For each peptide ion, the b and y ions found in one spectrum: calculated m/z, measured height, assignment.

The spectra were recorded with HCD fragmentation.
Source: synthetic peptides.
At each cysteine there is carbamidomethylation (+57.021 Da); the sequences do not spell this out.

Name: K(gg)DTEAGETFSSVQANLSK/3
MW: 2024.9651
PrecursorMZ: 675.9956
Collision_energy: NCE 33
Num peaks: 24
147.113 200 y1
234.145 330 y2
347.229 160 y3
358.172 180 b2
380.222 40 y7^2
423.185 40 b7^2
459.220 130 b3
461.272 350 y4
473.709 100 b8^2
532.309 659 y5
588.262 220 b4
659.299 370 b5
660.367 779 y6
716.321 350 b6
759.436 450 y7
840.379 40 b15^2
845.364 579 b7
846.468 599 y8
933.500 999 y9
946.411 579 b8
1080.568 230 y10
1093.480 90 b9
1181.616 90 y11
1267.544 60 b11

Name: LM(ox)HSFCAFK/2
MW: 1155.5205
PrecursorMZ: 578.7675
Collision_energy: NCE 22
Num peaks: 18
147.113 160 y1
261.127 340 b2
294.181 70 y2
365.218 40 y3
380.178 20 y6^2
398.186 140 b3
432.181 30 b7^2
448.708 849 y7^2
485.218 50 b4
505.715 20 b8^2
522.226 370 y8^2
525.249 60 y4
632.286 30 b5
672.317 110 y5
759.349 340 y6
863.354 70 b7
896.408 999 y7
1010.422 120 b8

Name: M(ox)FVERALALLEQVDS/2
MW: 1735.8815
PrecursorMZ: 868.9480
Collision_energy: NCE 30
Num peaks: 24
106.050 40 y1
221.077 170 y2
295.111 110 b2
320.145 90 y3
394.180 110 b3
432.226 70 b7^2
448.204 150 y4
467.744 490 b8^2
524.286 679 b9^2
577.246 70 y5
580.828 250 b10^2
645.350 280 b11^2
679.323 60 b5
690.330 50 y6
709.379 30 b12^2
750.360 70 b6
758.913 50 b13^2
863.444 350 b7
934.482 629 b8
1047.566 999 b9
1160.650 549 b10
1289.692 450 b11
1343.717 40 y12
1417.751 120 b12

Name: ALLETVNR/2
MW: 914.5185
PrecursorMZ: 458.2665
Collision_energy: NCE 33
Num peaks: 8
175.119 120 y1
185.128 390 b2
289.162 80 y2
298.213 20 b3
388.230 120 y3
489.278 679 y4
618.321 869 y5
731.405 999 y6

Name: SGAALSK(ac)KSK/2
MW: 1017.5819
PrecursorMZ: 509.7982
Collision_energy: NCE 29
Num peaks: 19
145.061 290 b2
147.113 380 y1
216.098 749 b3
234.145 210 y2
287.135 549 b4
362.240 60 y3
366.734 140 y6^2
400.219 60 b5
402.253 380 y7^2
437.771 450 y8^2
466.282 390 y9^2
487.251 40 b6
532.345 170 y4
619.377 999 y5
732.461 679 y6
785.452 40 b8
803.499 490 y7
872.484 40 b9
874.536 100 y8

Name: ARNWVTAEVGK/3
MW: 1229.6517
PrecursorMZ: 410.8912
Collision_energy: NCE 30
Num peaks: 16
147.113 120 y1
204.134 390 y2
228.146 60 b2
264.638 130 b4^2
302.669 20 y6^2
303.203 410 y3
342.188 270 b3
364.696 60 b6^2
432.245 210 y4
503.282 290 y5
528.268 999 b4
604.330 949 y6
627.336 180 b5
703.398 30 y7
728.384 20 b6
799.421 10 b7

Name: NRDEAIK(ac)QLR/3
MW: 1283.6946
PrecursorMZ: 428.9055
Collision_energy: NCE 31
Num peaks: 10
175.119 270 y1
288.203 150 y2
293.687 60 y4^2
386.178 60 b3
416.262 460 y3
515.221 490 b4
586.258 879 b5
586.367 999 y4
699.342 130 b6
699.451 150 y5